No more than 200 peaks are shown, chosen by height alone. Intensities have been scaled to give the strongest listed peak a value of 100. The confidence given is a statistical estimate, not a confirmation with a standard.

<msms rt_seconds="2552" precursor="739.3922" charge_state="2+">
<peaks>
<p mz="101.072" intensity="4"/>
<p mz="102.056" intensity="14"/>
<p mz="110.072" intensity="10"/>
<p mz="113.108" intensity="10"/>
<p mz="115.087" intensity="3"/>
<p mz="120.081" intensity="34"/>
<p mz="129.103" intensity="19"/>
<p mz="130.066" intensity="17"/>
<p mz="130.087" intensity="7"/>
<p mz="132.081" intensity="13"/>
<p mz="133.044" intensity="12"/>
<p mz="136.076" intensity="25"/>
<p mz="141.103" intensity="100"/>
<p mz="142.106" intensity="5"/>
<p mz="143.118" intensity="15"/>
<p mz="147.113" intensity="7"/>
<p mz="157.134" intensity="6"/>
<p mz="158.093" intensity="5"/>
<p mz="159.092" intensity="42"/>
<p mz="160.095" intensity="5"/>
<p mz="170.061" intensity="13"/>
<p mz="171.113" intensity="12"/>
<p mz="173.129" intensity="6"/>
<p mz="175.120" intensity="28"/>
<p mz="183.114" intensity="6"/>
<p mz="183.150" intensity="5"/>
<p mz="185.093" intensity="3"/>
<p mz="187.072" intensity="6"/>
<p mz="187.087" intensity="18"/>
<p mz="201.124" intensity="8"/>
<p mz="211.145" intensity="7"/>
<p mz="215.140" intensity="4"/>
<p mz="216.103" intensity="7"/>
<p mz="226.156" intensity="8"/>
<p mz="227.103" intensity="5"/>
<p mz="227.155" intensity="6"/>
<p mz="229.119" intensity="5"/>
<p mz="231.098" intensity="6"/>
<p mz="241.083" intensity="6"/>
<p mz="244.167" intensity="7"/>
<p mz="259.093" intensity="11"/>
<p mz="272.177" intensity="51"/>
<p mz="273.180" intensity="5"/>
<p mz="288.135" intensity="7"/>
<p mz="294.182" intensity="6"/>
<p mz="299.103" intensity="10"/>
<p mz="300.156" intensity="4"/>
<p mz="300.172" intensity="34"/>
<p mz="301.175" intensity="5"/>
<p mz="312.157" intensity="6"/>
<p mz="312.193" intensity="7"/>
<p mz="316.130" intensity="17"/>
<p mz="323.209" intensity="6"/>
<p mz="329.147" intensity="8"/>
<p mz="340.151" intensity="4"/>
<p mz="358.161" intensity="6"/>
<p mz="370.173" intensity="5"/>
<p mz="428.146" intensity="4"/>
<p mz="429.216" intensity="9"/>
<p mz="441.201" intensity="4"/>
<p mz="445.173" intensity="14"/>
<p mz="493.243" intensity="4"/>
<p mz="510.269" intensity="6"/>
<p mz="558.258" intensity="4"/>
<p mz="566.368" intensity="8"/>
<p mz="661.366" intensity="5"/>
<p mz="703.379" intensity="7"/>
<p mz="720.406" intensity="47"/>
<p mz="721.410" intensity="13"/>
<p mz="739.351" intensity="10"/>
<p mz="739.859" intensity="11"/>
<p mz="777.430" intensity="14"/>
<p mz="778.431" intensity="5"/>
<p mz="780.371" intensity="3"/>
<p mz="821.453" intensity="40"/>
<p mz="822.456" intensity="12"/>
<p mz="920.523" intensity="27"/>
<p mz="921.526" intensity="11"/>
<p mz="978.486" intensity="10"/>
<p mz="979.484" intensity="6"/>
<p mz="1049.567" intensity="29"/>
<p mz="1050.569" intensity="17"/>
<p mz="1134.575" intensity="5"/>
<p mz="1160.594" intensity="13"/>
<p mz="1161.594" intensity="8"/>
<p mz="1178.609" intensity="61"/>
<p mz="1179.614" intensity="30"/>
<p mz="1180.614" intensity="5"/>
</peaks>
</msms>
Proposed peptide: IWEEVTPLTFSR
Conf.: 99%
Theoretical neutral mass: 1476.7613 Da; Error: +5.8 ppm; Bond coverage: 7 of 11; Protein: Stromelysin-1 (MMP3, Q28397); Position in protein: 140-151; Species: Equus caballus
Explained peaks:
102.056 E immonium
120.081 F immonium
158.093 y1-NH3
159.092 W immonium
160.095 W immonium M+1
173.129 int. VT-CO
175.120 y1
183.114 int. VT-H2O
183.150 int. PL-CO
201.124 int. VT
211.145 int. PL
215.140 int. LT
229.119 int. EV
231.098 int. EE-CO
241.083 int. EE-H2O
259.093 int. EE
272.177 a2
273.180 a2 M+1
288.135 int. WE-CO
294.182 int. TPL-H2O
300.172 b2
301.175 b2 M+1
312.193 int. TPL
316.130 int. WE
340.151 int. EEV-H2O
358.161 int. EEV
429.216 b3
445.173 int. WEE
493.243 y4-NH3
510.269 y4
558.258 b4
703.379 y6-NH3
720.406 y6
721.410 y6 M+1
821.453 y7
822.456 y7 M+1
920.523 y8
921.526 y8 M+1
1049.567 y9
1050.569 y9 M+1
1160.594 y10-H2O
1161.594 y10-H2O M+1
1178.609 y10
1179.614 y10 M+1
1180.614 y10 M+2

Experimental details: The sample material stems from Equus caballus. Sample details: material: synovial fluid; extract: native (no depletion). The proteins were cleaved with trypsin. The mass spectrometer was Q Exactive.